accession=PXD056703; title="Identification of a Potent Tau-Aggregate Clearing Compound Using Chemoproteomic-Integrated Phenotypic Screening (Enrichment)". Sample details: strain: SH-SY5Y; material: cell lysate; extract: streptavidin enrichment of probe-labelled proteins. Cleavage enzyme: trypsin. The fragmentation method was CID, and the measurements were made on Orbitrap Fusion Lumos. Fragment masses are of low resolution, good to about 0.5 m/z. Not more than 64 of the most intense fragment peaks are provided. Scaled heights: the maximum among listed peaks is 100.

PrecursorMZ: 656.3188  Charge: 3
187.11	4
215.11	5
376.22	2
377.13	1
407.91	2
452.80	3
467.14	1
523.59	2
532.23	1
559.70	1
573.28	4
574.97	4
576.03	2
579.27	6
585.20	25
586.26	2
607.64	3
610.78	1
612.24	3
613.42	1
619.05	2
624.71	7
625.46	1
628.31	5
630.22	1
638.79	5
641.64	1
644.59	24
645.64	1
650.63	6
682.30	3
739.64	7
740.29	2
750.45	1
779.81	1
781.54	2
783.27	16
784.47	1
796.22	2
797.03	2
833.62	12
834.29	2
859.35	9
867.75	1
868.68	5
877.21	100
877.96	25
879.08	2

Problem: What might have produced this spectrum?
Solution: TLSTSDDVEDRENEK[TMT6plex]
Match probability: 0.99
Next best: nothing close

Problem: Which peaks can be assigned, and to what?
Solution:
m/z 452.80: y5++
m/z 574.97: y7++
m/z 739.64: y10++
m/z 783.27: y11++
m/z 833.62: y12++
m/z 877.21: y13++
m/z 585.20: y13+++
m/z 215.11: b2
m/z 187.11: a2
m/z 650.63: precursor-H2O+++